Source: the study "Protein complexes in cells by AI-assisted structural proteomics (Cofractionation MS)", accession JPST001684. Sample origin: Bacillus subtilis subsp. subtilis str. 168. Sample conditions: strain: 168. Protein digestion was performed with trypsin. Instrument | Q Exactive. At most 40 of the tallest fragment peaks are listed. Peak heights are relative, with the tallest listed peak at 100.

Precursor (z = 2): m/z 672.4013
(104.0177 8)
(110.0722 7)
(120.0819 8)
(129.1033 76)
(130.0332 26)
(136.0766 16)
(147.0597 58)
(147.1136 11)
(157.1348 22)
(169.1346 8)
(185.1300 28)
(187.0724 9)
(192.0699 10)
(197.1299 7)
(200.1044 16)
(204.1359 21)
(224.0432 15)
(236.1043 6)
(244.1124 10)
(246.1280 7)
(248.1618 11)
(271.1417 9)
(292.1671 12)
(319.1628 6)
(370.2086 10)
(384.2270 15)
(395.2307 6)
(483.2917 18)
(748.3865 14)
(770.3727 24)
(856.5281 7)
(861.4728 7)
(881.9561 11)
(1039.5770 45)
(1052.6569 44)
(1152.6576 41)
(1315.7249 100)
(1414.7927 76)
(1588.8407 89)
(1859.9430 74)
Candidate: KLQLIGITGTN[+0.9840]GK
How sure: 0.70
Precursor neutral mass: 1342.788 Da
Assigned peaks:
147.1136 → y1
204.1359 → y2
319.1628 → y3
748.3865 → y8
861.4728 → y9
129.1033 → y1-18